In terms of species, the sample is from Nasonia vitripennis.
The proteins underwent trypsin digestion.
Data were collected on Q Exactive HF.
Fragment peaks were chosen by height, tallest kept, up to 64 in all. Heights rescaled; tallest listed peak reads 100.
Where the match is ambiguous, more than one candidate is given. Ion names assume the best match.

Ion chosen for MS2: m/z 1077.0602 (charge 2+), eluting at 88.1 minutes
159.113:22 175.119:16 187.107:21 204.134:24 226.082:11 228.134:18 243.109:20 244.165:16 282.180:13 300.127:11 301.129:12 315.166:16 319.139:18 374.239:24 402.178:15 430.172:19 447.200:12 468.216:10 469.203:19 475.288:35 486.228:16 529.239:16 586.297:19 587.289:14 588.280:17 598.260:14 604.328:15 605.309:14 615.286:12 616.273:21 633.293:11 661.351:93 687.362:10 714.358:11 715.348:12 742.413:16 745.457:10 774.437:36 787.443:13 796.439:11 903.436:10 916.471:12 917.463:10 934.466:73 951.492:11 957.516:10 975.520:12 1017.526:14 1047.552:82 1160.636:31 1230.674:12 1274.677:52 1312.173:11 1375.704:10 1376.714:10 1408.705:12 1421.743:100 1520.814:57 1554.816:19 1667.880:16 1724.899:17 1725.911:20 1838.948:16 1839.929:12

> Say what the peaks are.
y2 +GK 204.134, y4 +GL 374.239, y5 +T 475.288, y6 +E 604.328, y7 +G 661.351, y8 +I 774.437, y9 +C(cam) 934.466, y10 +L 1047.552, y11 +I 1160.636, y12 +N 1274.677, y13 +F 1421.743, y14 +V 1520.814, y15 +F 1667.880, y16 +G 1724.899, y17 +N 1838.948, b2 +SV 187.107, b3 +Q 315.166, b5 +NG 486.228, b6 +F 633.293, b5-H2O 468.216, b5-NH3 469.203, b6-H2O 615.286, b6-NH3 616.273, b7-H2O 714.358, a2 159.113, int(VQ) 228.134, int(QN) 243.109, int(NGF) 319.139, int(QNGF) 447.200, y16 isotope 1725.911

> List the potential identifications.
SVQNGFVFNILC(cam)IGETGLGK
Confidence: 0.99
Next best: n/a

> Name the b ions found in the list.
b2, b3, b5 and b6.